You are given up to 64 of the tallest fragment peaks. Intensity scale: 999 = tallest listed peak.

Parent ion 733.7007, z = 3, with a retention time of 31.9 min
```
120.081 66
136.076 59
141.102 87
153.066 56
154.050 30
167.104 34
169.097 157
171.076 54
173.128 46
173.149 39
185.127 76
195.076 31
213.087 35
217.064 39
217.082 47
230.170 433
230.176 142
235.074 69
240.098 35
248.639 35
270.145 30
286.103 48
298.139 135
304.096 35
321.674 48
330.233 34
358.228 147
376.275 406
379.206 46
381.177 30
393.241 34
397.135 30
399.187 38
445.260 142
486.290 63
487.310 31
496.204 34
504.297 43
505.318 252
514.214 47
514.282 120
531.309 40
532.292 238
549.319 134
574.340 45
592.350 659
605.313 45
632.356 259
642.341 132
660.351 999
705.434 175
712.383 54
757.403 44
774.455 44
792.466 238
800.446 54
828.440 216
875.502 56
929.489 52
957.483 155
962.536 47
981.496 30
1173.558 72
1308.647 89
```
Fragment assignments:
376.275  y(1) +K[+229.1629]
505.318  y(2) +E
592.350  y(3) +S
705.434  y(4) +L
792.466  y(5) +S
358.228  b(1) +[+229.1629]-Q
445.260  b(2) +S
532.292  b(3) +S
660.351  b(4) +Q
757.403  b(5) +P
828.440  b(6) +A
957.483  b(7) +E
1173.558  b(9) +TD
487.310  y(2)-H2O
574.340  y(3)-H2O
774.455  y(5)-H2O
875.502  y(6)-CH4SO
962.536  y(7)-CH4SO
514.282  b(3)-H2O
642.341  b(4)-H2O
330.233  a(1)
504.297  a(3)
632.356  a(4)
800.446  a(6)
929.489  a(7)
141.102  PA-CO internal
169.097  PA internal
217.064  SM[+15.9949]-H2O internal
217.082  TD internal
235.074  SM[+15.9949] internal
298.139  PAE internal
399.187  PAET internal
514.214  PAETD internal
230.170  whole tag
Call: [+229.1629]-QSSQPAETDSM[+15.9949]SLSEK[+229.1629] (99%)
PTMs: a TMT 6/10/11-plex tag on the N-terminus, oxidation on M11 and a TMT 6/10/11-plex tag on K16
Calculated mass: 2198.0778 Da
Share of listed intensity explained: 79%
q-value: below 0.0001
Protein: Zinc finger C3HC-type protein 1 (ZC3HC1, Q86WB0)
Position in protein: 470-485
Species: Homo sapiens
Measured neutral mass: 2198.080 Da

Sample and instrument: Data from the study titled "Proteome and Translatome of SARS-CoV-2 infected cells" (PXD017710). Taxon: Homo sapiens. Protein digestion was performed with trypsin. MS/MS on Q Exactive HF, fragmentation by HCD.